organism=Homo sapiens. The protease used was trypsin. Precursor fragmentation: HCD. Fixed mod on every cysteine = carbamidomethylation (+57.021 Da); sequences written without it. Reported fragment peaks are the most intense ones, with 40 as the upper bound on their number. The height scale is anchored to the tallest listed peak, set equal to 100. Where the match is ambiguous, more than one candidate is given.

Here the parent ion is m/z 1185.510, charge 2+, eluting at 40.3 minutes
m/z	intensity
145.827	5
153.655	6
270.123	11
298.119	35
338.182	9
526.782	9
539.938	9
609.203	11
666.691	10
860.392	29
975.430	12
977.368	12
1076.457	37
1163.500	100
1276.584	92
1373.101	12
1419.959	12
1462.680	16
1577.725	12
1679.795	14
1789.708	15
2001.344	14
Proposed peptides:
#1 [+42.0106]-SWSSDSTDSVISSESGNTYYR 0.90
Mods: acetylation on the N-terminus
Calculated mass: 2368.9931 Da
Intensity explained: 74%
Backbone bonds with an ion: 7 of 20
Organism: Homo sapiens
Precursor neutral mass: 2369.005 Da
Residues the ladder does not order: S1-T7, S9-V10, S13-E14, S15-Y19, Y20-R21
Assignments:
b2-H2O 298.119
y2 338.182
y7 860.392
y18-H2O++ 975.430
b9-H2O 977.368
y9 1076.457
y10 1163.500
y11 1276.584
y13 1462.680
y14 1577.725